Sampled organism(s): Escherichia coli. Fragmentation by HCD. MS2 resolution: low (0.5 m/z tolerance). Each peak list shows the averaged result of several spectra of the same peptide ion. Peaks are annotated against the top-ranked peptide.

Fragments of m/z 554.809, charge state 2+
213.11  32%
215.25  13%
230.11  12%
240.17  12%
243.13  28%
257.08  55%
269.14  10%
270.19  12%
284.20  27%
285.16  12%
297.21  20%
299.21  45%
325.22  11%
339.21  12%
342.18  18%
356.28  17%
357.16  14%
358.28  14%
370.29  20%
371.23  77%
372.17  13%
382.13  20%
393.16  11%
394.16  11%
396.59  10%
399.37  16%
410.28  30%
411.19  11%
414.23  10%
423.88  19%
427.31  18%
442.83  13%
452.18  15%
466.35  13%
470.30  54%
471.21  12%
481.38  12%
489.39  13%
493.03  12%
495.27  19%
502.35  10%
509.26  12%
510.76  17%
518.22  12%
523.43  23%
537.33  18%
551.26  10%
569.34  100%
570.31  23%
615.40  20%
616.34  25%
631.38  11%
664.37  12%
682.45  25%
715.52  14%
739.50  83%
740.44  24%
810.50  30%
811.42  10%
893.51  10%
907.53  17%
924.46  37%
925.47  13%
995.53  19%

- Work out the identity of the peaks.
  213.11 y2
284.20 y3
371.23 y4
470.30 y5
569.34 y6
682.45 y7
739.50 y8
810.50 y9
924.46 y10
995.53 y11
299.21 b3
370.29 b4
427.31 b5
907.53 y10-NH3
410.28 b5-NH3
399.37 a5
372.17 y4 13C
411.19 b5-NH3 13C
471.21 y5 13C
570.31 y6 13C
740.44 y8 13C
811.42 y9 13C
925.47 y10 13C

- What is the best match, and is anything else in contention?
  LANAGIVVSAGH (firm)